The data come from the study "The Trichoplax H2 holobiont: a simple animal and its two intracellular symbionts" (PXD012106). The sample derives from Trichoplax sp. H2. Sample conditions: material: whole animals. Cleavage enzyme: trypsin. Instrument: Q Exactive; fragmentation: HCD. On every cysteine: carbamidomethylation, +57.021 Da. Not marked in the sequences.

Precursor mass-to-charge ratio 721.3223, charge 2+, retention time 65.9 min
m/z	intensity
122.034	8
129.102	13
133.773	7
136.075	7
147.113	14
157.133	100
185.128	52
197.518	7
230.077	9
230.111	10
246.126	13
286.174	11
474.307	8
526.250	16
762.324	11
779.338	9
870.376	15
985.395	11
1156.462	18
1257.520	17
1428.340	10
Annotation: 129.10 y1-H2O, 136.08 imm. Y, 147.11 y1, 157.13 a2, 185.13 b2, 230.08 internal ND, 230.11 internal TQ, 286.17 b3, 526.25 y4, 870.38 y7, 985.40 y8, 1156.46 y10, 1257.52 y11
Interpretation: AITGNDTQDYTDK
Estimated confidence: 0.99
Not ruled out: n/a
Elemental formula: C59H92N16O26 | Monoisotopic mass: 1440.6369 Da | Bonds covered: 6 of 12 | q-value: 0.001 | Protein match: PABS domain-containing protein (TRIADDRAFT_31833, B3S9Q3) | Location: 69-81